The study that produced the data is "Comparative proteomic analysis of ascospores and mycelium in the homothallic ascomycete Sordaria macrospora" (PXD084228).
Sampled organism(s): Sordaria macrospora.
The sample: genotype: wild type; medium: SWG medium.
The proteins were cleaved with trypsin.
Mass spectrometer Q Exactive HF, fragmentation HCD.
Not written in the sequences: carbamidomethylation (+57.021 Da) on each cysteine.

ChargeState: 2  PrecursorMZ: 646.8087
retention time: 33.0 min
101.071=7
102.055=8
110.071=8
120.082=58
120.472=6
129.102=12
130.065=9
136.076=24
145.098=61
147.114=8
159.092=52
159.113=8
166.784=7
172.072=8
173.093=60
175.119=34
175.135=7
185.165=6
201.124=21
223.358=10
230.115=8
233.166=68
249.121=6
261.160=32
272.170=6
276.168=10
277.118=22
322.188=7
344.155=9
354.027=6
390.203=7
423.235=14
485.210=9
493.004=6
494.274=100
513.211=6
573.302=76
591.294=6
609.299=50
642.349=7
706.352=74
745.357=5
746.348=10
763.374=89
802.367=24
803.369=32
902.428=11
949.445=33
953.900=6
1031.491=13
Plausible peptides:
* TAGNWGPN(+0.98)ATFR, 0.98
Molecular formula: C57H81N17O18
Calculated mass: 1291.5945 Da
Error: +6.4 ppm
Explained intensity: 59%
Cleavages seen: 10 of 11
Taxon: Sordaria macrospora
Precursor neutral mass: 1291.603 Da
Peak labels: 120.082 [Imm-F] | 145.098 [a2] | 159.092 [Imm-W] | 172.072 [int GN] | 173.093 [b2] | 175.119 [y1] | 230.115 [b3] | 322.188 [y2] | 344.155 [b4] | 423.235 [y3] | 494.274 [y4] | 513.211 [b5-17] | 591.294 [y5-18] | 609.299 [y5] | 706.352 [y6] | 745.357 [y7-18] | 746.348 [y7-17] | 763.374 [y7] | 949.445 [y8]